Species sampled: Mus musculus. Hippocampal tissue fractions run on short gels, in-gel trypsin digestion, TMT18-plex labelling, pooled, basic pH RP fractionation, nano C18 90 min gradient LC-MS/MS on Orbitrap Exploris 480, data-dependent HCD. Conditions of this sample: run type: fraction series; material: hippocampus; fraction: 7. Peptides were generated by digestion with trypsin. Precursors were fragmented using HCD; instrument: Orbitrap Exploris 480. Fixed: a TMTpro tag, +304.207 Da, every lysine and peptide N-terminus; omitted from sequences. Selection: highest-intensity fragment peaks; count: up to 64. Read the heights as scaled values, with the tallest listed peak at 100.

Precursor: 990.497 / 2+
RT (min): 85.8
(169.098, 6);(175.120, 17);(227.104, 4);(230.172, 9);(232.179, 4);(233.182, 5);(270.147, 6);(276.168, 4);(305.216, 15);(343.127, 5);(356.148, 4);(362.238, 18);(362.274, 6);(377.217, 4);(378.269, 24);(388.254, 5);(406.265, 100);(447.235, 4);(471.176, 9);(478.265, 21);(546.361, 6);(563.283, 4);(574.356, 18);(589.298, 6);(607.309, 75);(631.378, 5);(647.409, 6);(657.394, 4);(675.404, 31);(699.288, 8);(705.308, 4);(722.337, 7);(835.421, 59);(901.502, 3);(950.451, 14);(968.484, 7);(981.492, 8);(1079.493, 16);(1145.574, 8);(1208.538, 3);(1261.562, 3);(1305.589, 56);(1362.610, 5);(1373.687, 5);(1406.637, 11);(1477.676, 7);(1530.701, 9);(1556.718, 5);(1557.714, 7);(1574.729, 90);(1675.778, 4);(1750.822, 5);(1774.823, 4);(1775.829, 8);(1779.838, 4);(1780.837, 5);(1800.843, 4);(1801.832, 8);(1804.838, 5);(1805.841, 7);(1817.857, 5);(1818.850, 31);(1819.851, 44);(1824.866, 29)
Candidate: TPATPEEDLDETTTR (confidence 99%)
Mods: only the fixed ones
Monoisotopic mass: 1978.9656 Da
Explained intensity: 73%
Bond coverage: 14 of 14
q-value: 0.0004
From protein: Janus kinase and microtubule-interacting protein 1 (Jakmip1, Q8BVL9)
Position in protein: 467-481
Neutral mass: 1978.979 Da
Order not shown by the fragments: none
What each peak is: 175.120 is y1, 276.168 is y2, 377.217 is y3, 478.265 is y4, 607.309 is y5, 722.337 is y6, 835.421 is y7, 950.451 is y8, 1079.493 is y9, 1208.538 is y10, 1305.589 is y11, 1406.637 is y12, 1477.676 is y13, 1574.729 is y14, 406.265 is b1, 574.356 is b3, 675.404 is b4, 901.502 is b6, 1145.574 is b8, 1373.687 is b10, 589.298 is y5-H2O, 705.308 is y6-NH3, 1556.718 is y14-H2O, 1557.714 is y14-NH3, 657.394 is b4-H2O, 378.269 is a1, 546.361 is a3, 647.409 is a4, 981.492 is precursor-H2O++, 169.098 is internal PA, 227.104 is internal PE, 270.147 is internal PAT, 356.148 is internal PEE, 471.176 is internal PEED, 699.288 is internal PEEDLD, 305.216 is whole tag